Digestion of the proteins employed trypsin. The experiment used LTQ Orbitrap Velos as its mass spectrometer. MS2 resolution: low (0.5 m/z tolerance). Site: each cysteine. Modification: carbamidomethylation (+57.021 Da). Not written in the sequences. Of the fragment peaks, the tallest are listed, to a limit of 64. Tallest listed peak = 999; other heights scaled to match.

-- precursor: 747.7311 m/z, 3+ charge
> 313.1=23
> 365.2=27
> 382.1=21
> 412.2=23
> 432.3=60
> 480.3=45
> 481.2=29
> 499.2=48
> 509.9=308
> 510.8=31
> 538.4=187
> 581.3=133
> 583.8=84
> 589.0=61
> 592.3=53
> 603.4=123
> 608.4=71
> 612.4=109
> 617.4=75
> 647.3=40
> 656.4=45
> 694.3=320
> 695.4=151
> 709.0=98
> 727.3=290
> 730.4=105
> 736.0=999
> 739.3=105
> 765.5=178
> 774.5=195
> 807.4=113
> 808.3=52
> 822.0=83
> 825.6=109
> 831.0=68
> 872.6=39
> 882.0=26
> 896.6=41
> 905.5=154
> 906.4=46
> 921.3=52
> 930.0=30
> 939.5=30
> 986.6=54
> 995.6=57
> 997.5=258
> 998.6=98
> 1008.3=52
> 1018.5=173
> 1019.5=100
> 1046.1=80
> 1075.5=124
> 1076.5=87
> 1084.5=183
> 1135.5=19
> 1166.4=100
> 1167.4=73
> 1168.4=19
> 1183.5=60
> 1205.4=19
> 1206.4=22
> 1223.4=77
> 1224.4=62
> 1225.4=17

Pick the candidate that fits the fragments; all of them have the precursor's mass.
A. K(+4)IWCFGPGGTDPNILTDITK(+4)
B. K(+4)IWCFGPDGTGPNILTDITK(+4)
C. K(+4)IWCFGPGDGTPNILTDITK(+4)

Choice B (K(+4)IWCFGPDGTGPNILTDITK(+4)).

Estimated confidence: 0.99
Identified fragments: 694.3: y6, 509.9: y9++, 774.5: b14++, 538.4: y10++, 765.5: b14-H2O++, 1018.5: y9, 905.5: y17++, 695.4: y6 isotope, 581.3: y5, 1075.5: y10, 603.4: b11-H2O++, 807.4: y7, 825.6: y16++, 612.4: b11++, 739.3: b5, 1019.5: y9 isotope, 1166.4: b10, 709.0: b13-H2O++, 1076.5: y10 isotope, 583.8: b10++, 822.0: b15-H2O++, 1223.4: b11, 617.4: y12++, 1167.4: b10 isotope, 831.0: b15++, 1224.4: b11 isotope, 432.3: b3, 995.6: b18++, 592.3: b4, 808.3: y7 isotope, 921.3: y8, 1008.3: b8, 480.3: y4, 930.0: b17-H2O++, 365.2: y3